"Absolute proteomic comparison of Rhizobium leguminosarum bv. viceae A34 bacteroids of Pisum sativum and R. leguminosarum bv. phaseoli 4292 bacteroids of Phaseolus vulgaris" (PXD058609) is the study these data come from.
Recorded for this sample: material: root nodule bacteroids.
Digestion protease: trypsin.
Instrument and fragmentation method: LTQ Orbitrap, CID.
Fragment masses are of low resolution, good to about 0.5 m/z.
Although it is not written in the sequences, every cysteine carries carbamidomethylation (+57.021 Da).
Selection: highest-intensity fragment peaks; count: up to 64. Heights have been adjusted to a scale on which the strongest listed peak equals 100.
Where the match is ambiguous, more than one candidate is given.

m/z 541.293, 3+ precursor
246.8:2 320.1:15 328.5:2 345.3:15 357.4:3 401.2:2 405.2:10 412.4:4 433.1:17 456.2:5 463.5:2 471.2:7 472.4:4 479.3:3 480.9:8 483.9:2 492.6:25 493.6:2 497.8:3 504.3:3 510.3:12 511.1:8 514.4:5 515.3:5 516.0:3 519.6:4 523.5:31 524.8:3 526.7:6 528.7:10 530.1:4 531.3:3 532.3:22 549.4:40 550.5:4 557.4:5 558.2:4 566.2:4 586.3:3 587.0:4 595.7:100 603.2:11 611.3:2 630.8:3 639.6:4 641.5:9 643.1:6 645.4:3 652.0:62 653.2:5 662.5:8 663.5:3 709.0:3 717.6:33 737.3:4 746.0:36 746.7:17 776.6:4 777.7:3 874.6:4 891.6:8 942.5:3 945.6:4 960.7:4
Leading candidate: MGMLVAKDNLGFGLR (confidence 99%)
Mods: none | Chemical formula: C71H120N20O19S2 | Calculated mass: 1620.8480 Da | Matched intensity: 69% | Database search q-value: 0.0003 | From protein: Glutathione-dependent peroxiredoxin (GGE66_006469, A0A7W9ZZ10) | Position in protein: 116-130 | Organism: Rhizobium leguminosarum | Observed mass: 1620.857 Da
Interpreted peaks:
- y(3), 345.3
- y(4), 492.6
- y(5), 549.4
- y(6), 662.5
- y(7), 776.6
- y(8), 891.6
- y(9)²⁺, 510.3
- y(11)²⁺, 595.7
- y(12)²⁺, 652.0
- y(13)²⁺, 717.6
- y(14)²⁺, 746.0
- b(3), 320.1
- b(4), 433.1
- b(5), 532.3
- b(6), 603.2
- b(9)²⁺, 480.9
- b(5)-H2O, 514.4
- a(4), 405.2
- b(10)-H2O²⁺ or b(10)-NH3²⁺, 528.7
- y(4)+i, 493.6
- y(5)+i, 550.5
- y(6)+i, 663.5
- y(7)+i, 777.7